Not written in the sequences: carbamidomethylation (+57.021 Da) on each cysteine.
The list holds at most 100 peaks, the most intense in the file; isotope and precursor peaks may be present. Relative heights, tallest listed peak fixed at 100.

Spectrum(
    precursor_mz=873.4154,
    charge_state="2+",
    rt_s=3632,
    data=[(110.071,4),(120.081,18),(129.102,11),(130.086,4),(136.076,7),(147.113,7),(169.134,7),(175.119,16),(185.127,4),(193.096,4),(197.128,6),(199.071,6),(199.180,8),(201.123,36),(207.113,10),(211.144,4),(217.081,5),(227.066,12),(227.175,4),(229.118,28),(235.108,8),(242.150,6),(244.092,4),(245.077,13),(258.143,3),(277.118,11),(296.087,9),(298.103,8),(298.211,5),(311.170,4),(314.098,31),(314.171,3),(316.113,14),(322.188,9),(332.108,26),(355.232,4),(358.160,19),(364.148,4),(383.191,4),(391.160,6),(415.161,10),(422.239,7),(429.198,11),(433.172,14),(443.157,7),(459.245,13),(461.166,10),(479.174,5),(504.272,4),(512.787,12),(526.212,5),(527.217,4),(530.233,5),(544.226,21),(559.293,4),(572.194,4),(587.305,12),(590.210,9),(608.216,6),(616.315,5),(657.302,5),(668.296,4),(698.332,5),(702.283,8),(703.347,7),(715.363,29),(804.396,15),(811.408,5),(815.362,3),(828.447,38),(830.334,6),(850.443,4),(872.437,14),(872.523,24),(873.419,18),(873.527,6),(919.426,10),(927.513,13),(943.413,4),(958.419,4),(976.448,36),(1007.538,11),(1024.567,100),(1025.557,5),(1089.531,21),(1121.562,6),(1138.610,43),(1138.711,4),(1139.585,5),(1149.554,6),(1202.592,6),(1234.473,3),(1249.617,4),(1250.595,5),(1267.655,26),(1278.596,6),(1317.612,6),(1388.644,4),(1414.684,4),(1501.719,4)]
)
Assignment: (+42.01)-SDSFENPVLQQHFR
Posterior probability: 99%
PTMs: acetylation on the N-terminus
Calculated monoisotopic mass: 1744.8169 Da
Precursor mass error: -0.4 ppm
Explained intensity: 51%
Bonds covered: 12 of 13
Organism: Homo sapiens
Labelled peaks: 110.071 -> H immonium, 120.081 -> F immonium, 169.134 -> PV-CO internal, 175.119 -> y1, 197.128 -> PV internal, 207.113 -> SF-CO internal, 217.081 -> a2, 227.066 -> b2-H2O, 235.108 -> SF internal, 242.150 -> LQ internal, 244.092 -> EN internal, 245.077 -> b2, 277.118 -> FE internal, 311.170 -> NPV internal, 314.098 -> b3-H2O, 322.188 -> y2, 332.108 -> b3, 364.148 -> SFE internal, 391.160 -> FEN internal, 459.245 -> y3, 461.166 -> b4-H2O, 479.174 -> b4, 504.272 -> y8-NH3(2+), 512.787 -> y8(2+), 587.305 -> y4, 590.210 -> b5-H2O, 608.216 -> b5, 698.332 -> y5-NH3, 715.363 -> y5, 828.447 -> y6, 873.419 -> precursor(2+), 927.513 -> y7, 1007.538 -> y8-NH3, 1024.567 -> y8, 1138.610 -> y9, 1267.655 -> y10

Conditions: Sample organism: Homo sapiens. Sample details: clinical group: histologically normal; time: adult; material: B cells; extract: SDS-PAGE gel protein fractionation; method: gel fractionation, LTQ Orbitrap Elite; fraction: 10. Protease: trypsin. Fragmentation type: HCD.